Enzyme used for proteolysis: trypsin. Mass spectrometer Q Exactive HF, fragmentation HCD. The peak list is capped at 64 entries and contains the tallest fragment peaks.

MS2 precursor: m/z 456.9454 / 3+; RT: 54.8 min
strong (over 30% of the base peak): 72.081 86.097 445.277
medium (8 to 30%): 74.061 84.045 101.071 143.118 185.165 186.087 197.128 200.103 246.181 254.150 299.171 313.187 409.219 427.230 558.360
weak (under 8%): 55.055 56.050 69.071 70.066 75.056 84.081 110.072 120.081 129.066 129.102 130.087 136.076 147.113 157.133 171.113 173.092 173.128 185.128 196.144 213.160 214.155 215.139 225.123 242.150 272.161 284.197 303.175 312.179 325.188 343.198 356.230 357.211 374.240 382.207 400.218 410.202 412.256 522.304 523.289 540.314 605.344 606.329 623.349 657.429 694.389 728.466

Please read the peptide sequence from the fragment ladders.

Precursor m/z 456.9454 at 3+ works out to 1367.814 Da neutral mass.

y ions in order from the C-terminus, measured from water plus a proton (19.018):
y1 147.113: +128.095 = K
y2 246.181: +99.068 = V
y3 374.240: +128.059 = Q
y4 445.277: +71.037 = A
y5 558.360: +113.083 = L/I
y6 657.429: +99.069 = V
y7 728.466: +71.037 = A
MH+ - last y ion: 640.36 = a stretch of undetermined residues

From a start of one proton (1.007), the b ions read from the N-terminal end:
b2 242.150: +241.143 = a gap that fits L/I + Q (order open)
b3 299.171: +57.021 = G
b4 427.230: +128.059 = Q
b5 540.314: +113.084 = L/I

Given the precursor mass, the b ion at 540.314 and the y ion at 728.466 break bonds that are 101.05 apart: T

That gives [gap 241.143]GQLTAVLAQVK; these steps do not settle the rest. Leu and Ile weigh the same, so both are written L.

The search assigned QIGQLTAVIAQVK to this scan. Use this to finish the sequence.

241.143 = QI (calculated 241.143)
Calculated mass 1367.814 Da; observed 1367.814 Da.

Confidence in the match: 99%
Annotated peaks: imm V = 72.08; y1^2+ = 74.06; imm Q-NH3 = 84.05; imm K-NH3 = 84.08; imm L/I = 86.10; a1 = 101.07; y1-H2O = 129.10; y1-NH3 = 130.09; IG-CO internal = 143.12; y1 = 147.11; IA-CO internal = 157.13; IG internal = 171.11; TA internal = 173.09; IA internal = 185.13; VI-CO internal = 185.17; GQ internal = 186.09; LT-H2O internal = 197.13; AQ internal = 200.10; VI internal = 213.16; a2 = 214.16; LT internal = 215.14; b2-NH3 = 225.12; b2 = 242.15; y2 = 246.18; TAV-H2O internal = 254.15; TAV internal = 272.16; AVI internal = 284.20; b3 = 299.17; IAQ internal = 313.19; QLT-H2O internal = 325.19; QLT internal = 343.20; y3-H2O = 356.23; y3-NH3 = 357.21; y3 = 374.24; GQLT internal = 400.22; b4-H2O = 409.22; b4-NH3 = 410.20; IGQL internal = 412.26; b4 = 427.23; y4 = 445.28; b5-H2O = 522.30; b5-NH3 = 523.29; b5 = 540.31; y5 = 558.36; b6-H2O = 623.35; y6 = 657.43; b7-H2O = 694.39; y7 = 728.47